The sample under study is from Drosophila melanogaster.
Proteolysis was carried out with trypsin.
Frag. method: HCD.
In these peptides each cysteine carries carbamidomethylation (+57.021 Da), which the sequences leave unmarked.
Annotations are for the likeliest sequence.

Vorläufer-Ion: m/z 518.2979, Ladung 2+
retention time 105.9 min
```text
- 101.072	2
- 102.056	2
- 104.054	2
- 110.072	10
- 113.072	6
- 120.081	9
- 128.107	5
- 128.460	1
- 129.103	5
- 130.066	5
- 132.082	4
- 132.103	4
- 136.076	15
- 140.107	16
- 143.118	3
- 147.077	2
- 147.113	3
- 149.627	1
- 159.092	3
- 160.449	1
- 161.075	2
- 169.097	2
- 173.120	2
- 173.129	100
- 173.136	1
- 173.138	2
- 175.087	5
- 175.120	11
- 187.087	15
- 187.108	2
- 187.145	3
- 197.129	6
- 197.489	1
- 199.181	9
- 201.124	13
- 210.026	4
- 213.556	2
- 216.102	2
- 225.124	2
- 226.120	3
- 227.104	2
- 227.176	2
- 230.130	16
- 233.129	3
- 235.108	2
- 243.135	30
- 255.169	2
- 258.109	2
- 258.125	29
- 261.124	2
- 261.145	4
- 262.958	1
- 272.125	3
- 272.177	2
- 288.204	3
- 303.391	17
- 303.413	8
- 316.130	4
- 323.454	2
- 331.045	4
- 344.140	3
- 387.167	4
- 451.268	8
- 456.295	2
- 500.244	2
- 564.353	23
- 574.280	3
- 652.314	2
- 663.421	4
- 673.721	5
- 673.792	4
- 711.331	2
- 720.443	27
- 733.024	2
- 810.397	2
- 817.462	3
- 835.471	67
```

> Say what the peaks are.
- 175.120: y1 +R
- 288.204: y2 +L
- 451.268: y3 +Y
- 564.353: y4 +L
- 663.421: y5 +V
- 720.443: y6 +G
- 835.471: y7 +D
- 201.124: b2 +SI
- 817.462: y7-H2O
- 173.129: a2
- 272.125: internal DGV
- 136.076: immonium Y

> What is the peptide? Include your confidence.
SIDGVLYLR
Probability correct: 0.99

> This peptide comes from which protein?
SD03319p (Stoml2, Q8T3K9), residues 108 to 116.